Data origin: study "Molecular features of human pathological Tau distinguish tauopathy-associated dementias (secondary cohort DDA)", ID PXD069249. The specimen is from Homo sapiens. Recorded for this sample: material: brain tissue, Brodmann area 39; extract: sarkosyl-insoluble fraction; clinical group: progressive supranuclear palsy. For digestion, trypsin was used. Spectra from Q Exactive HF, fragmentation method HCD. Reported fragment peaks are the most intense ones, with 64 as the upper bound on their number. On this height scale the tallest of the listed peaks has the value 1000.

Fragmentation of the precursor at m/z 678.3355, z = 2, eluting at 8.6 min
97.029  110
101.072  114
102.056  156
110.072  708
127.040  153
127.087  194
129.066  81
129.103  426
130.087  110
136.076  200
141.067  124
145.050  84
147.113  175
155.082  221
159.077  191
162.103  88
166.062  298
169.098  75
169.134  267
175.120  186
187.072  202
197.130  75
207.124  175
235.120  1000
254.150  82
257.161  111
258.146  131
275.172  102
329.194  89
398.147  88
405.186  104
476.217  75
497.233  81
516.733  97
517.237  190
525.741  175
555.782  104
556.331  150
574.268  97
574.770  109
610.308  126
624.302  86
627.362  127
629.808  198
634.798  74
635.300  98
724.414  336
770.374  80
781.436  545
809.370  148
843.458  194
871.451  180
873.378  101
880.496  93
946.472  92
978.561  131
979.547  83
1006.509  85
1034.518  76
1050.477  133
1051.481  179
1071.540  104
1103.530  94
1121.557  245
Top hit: PHSYPALS(fo)AEQK
Estimated confidence: 0.65
Other candidates: PHS(fo)YPALSAEQK, 0.15; other, 0.20
The fragments leave the site open.
Observed mass: 1354.656 Da
Fragment annotation (top candidate): {"imm Q": 101.072, "imm E": 102.056, "imm H": 110.072, "y1-H2O": 129.103, "y1-NH3": 130.087, "imm Y": 136.076, "y1": 147.113, "a2": 207.124, "b2": 235.120, "y2-H2O": 257.161, "y2-NH3": 258.146, "y2": 275.172, "y11^2": 629.808, "b6-H2O": 635.300, "y8": 871.451, "y9": 1034.518, "y10-H2O": 1103.530, "y10": 1121.557}